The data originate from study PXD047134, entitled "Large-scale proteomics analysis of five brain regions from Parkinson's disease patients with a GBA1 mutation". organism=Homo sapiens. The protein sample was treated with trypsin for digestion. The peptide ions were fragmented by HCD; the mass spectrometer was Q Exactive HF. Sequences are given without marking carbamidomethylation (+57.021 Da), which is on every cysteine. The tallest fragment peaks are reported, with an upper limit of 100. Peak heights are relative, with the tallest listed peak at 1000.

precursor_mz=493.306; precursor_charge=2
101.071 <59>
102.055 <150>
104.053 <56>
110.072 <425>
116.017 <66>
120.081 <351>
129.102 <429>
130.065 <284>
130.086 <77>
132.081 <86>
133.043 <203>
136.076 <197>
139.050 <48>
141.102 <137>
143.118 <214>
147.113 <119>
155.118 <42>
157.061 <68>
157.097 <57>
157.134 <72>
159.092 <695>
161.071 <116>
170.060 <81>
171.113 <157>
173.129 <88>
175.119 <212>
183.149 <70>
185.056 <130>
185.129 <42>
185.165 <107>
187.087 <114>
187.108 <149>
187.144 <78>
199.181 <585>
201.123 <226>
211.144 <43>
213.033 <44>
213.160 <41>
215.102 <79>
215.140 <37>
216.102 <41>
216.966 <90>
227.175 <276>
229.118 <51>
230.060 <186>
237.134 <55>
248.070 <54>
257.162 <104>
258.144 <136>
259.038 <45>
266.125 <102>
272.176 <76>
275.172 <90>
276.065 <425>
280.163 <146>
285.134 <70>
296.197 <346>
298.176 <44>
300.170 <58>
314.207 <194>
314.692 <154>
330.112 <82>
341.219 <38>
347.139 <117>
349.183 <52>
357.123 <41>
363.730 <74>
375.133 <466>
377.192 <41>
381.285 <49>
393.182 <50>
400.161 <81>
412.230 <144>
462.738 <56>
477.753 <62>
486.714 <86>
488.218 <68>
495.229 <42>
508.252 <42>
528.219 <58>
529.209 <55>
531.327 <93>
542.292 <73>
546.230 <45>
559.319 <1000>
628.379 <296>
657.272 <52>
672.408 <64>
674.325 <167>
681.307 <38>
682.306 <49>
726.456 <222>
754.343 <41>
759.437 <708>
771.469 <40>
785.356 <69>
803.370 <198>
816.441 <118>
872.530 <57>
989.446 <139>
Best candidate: LLSIPISSR - firm
Modifications: none
Theoretical neutral mass: 984.5968 Da
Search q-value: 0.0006
Protein's organism: Homo sapiens
Order taken from the database: P5-I6
Peak assignments:
y5: 559.319
y7: 759.437
a2: 199.181
b3-H2O: 296.197
b2: 227.175
y1: 175.119
b3: 314.207
y5^2: 280.163
y5-NH3: 542.292
y6: 672.408
y3: 349.183
internal SIP: 298.176
Likely co-fragmented peptide: CDVLWEDFHQK (3+), giving y1 147.113, y2 275.172, b2 276.065, b3 375.133, y3 412.230, b4 488.218, y5 674.325, y6 803.370, y7 989.446